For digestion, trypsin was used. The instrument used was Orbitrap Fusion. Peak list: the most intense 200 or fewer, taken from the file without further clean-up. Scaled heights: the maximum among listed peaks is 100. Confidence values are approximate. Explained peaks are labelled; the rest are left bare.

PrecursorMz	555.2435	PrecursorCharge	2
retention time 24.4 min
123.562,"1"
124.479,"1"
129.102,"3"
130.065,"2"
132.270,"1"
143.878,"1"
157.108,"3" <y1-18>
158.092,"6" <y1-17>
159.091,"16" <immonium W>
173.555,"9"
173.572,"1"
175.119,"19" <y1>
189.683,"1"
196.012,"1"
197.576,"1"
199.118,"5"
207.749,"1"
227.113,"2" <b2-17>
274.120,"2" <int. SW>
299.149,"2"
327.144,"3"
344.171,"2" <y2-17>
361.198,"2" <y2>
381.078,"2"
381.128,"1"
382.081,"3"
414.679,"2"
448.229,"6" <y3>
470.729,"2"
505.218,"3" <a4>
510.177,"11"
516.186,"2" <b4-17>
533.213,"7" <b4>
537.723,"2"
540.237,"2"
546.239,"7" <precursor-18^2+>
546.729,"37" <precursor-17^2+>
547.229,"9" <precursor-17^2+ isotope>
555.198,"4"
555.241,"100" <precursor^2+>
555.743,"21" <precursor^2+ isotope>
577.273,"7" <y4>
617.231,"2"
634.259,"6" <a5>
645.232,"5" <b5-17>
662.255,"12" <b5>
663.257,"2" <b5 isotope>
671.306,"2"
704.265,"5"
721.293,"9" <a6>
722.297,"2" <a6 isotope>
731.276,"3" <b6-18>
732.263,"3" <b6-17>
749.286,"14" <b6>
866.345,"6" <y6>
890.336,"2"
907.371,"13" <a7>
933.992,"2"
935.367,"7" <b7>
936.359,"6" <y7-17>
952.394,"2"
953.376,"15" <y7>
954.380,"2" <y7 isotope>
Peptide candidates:
* RSC[Carbamidomethyl]EESWR 0.99
PTMs: carbamidomethylation on C3
Elemental formula: C44H68N16O16S
Calculated monoisotopic mass: 1108.4720 Da
Matched intensity: 82%
Cleavages seen: 6 of 7
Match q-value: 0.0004
From protein: Kinesin-like protein KIF1C (KIF1C, O43896)
Residues: 683-690
Protein's organism: Homo sapiens
Observed mass: 1108.472 Da